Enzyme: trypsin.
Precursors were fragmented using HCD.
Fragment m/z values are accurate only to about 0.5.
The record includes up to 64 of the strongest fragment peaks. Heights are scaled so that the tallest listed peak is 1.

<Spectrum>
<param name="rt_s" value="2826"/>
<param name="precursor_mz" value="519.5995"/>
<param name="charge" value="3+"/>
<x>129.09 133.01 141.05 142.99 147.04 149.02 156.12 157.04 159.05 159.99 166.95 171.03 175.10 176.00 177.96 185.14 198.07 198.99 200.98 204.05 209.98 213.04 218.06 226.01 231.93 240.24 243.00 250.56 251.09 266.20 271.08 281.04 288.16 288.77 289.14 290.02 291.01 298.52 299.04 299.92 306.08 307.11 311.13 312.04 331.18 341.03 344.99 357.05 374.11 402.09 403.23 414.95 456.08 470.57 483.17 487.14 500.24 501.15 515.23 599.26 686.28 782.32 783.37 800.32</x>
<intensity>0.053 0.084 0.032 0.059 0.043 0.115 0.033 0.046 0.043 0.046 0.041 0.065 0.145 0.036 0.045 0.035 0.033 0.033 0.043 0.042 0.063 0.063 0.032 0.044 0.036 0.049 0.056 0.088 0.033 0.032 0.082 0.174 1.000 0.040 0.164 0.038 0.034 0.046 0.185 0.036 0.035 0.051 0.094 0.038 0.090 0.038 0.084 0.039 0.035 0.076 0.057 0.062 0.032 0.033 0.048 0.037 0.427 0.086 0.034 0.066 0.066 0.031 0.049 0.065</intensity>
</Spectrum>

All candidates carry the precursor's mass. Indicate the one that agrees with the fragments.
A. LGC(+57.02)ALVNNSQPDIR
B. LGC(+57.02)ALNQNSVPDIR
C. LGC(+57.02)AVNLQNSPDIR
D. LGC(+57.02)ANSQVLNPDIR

Best fit: B
Tally of matched b and y ions: 10 for A, 13 for B, 10 for C and 8 for D.

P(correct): 0.99
Annotation: 171.03 b2 | 175.10 y1 | 250.56 y4 2+ | 271.08 y2-NH3 | 288.16 y2 | 331.18 b3 | 402.09 b4 | 483.17 y4-NH3 | 500.24 y4 | 501.15 y4 13C | 515.23 b5 | 599.26 y5 | 686.28 y6 | 800.32 y7